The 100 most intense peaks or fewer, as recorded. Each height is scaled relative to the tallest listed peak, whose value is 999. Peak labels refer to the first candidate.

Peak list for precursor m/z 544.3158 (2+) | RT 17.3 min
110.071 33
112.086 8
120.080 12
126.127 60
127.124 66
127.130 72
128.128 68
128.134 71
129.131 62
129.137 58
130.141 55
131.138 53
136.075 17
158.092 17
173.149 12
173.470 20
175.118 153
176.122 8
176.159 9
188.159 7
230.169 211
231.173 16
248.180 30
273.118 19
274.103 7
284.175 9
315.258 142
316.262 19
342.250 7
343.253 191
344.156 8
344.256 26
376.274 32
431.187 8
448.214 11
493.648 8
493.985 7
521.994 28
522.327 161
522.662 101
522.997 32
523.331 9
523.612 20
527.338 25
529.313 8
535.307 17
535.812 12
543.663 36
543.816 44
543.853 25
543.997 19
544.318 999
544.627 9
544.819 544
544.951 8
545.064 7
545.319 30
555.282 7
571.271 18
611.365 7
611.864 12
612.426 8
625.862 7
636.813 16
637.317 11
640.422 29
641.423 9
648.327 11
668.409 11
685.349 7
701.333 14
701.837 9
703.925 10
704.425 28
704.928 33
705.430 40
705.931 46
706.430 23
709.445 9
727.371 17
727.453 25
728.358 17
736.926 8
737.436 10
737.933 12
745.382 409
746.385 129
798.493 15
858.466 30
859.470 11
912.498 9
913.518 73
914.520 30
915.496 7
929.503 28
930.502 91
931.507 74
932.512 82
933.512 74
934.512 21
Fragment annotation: y_1+ +R at 175.118 | y_4+ +SAD at 448.214 | y_6+ +SI at 648.327 | y_7+ +P at 745.382 | b_1+ +(tmt)-I at 343.253 | b_3+ +PS at 527.338 | b_4+ +I at 640.422 | b_5+ +S at 727.453 | b_6+ +A at 798.493 | b_7+ +D at 913.518 | y_1-NH3+ at 158.092 | y_2-NH3+ at 273.118 | y_3-NH3+ at 344.156 | y_4-NH3+ at 431.187 | y_7-H2O+ at 727.371 | y_7-NH3+ at 728.358 | b_5-H2O+ at 709.445 | a_1+ at 315.258 | a_4+ at 612.426 | precursor-H2O++ at 535.307 | precursor++ at 544.318 | internal SAD at 274.103 | internal PSISAD at 571.271 | Imm-R-NH3 at 112.086 | cleaved tag at 230.169 | reporter at 126.127 | reporter at 127.124 | reporter at 127.130 | reporter at 128.128 | reporter at 128.134 | reporter at 129.131 | reporter at 129.137 | reporter at 130.141 | reporter at 131.138 | y_1+ 13C at 176.122 | cleaved tag 13C at 231.173 | a_1+ 13C at 316.262 | b_1+ 13C at 344.256 | precursor-H2O++ 13C at 535.812 | precursor++ 13C at 544.819 | precursor++ 13C2 at 545.319 | b_4+ 13C at 641.423 | y_7+ 13C at 746.385 | b_7+ 13C at 914.520
First choice: (tmt)-IPSISADR
Estimated confidence: firm
Other candidates: none close
Mods: a TMT 6/10/11-plex tag on the N-terminus; Monoisotopic mass: 1086.6236 Da; Precursor mass error: -6.0 ppm; Explained intensity: 73%; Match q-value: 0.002; Protein: 3-hydroxybutyryl-CoA dehydrogenase-like protein (CTHT_0029120, G0S824); Species: Chaetomium thermophilum; Precursor neutral mass: 1086.617 Da; Order not fixed by the main ion series: none

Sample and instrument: This one is from Thermochaetoides thermophila. The sample: strain: CGMCC 3.17990; material: mycelium; medium: CCM medium; time: 3 days growth; temperature: 30, 50 and 55 °C mixed in one TMT set; fraction: 11. Digested with trypsin. Recorded with HCD fragmentation (instrument: Q Exactive Plus).